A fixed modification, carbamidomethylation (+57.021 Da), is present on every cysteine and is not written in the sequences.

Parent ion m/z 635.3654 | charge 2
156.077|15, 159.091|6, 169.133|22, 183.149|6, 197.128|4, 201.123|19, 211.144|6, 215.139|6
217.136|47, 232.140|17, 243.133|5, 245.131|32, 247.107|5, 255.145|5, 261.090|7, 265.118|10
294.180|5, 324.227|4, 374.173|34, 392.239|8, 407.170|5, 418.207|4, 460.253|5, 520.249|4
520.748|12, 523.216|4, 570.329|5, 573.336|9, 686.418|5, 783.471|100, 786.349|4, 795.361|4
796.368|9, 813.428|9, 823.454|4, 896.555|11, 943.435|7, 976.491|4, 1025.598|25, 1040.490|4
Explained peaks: 183.149 -> internal-LP-CO, 211.144 -> internal-LP, 215.139 -> internal-EL-CO, 217.136 -> a2+, 232.140 -> y2+, 243.133 -> internal-EL, 245.131 -> b2+, 261.090 -> internal-ME, 324.227 -> internal-LPI, 374.173 -> b3+, 392.239 -> y7++, 460.253 -> y4+, 573.336 -> y5+, 686.418 -> y6+, 783.471 -> y7+, 896.555 -> y8+, 1025.598 -> y9+
Proposed peptide: LMELPIIIDGR 99%
Monoisotopic mass: 1268.7162 Da
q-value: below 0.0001
Protein's organism: Aquifex aeolicus
Observed mass: 1268.716 Da

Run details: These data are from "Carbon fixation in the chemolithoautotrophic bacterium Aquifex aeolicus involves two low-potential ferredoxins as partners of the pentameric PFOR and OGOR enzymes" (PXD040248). The sample was taken from Aquifex aeolicus. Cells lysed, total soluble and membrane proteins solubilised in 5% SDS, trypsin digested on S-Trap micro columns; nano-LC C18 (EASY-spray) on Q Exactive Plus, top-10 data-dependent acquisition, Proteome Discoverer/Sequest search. Proteins were subjected to digestion with trypsin. Fragmented using HCD.